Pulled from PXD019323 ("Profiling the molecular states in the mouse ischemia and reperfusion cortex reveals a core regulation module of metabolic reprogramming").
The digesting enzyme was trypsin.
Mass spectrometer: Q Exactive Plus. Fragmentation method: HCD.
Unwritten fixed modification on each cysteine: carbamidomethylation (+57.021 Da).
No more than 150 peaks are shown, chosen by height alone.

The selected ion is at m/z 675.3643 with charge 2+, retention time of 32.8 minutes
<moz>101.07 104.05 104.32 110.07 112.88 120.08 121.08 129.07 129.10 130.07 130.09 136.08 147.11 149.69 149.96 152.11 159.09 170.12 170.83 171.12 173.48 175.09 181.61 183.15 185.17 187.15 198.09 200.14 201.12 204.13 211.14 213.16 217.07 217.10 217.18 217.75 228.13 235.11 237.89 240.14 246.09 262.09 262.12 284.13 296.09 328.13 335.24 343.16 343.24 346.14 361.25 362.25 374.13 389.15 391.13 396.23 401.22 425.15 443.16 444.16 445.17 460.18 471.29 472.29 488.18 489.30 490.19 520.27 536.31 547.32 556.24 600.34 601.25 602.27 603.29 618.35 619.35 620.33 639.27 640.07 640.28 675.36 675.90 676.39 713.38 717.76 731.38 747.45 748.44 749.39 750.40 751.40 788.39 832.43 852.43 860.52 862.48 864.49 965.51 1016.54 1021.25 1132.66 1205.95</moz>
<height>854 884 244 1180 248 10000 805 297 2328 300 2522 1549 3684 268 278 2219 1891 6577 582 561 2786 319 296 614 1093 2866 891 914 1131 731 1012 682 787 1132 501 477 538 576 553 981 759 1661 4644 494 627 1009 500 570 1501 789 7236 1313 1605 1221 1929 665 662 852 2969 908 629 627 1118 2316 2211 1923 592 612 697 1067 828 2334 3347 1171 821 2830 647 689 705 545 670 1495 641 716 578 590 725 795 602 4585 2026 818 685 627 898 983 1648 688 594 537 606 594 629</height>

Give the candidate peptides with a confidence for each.
M[+15.9949]NEVISLWK[+86.0368]K (strong)

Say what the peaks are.
361.25,y2
147.11,y1
130.09,y1-NH3
129.10,y1-H2O
391.13,b3
159.09,imm(W)
262.09,b2
343.24,y2-H2O
675.36,precursor(2+)
362.25,y2 13C
471.29,y7-H2O(2+)
547.32,y3
860.52,y6
198.09,b2-CH4SO
104.05,imm(M)
603.29,b5
747.45,y5
536.31,y8-NH3(2+)
490.19,b4
343.16,NEV internal

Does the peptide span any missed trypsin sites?
None present.

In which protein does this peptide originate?
Spectrin alpha chain, non-erythrocytic 1 (Sptan1, P16546), residues 653 to 662.

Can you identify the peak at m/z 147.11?
Peak at m/z 147.11, assigned y1: the last residue (K), charge 1+.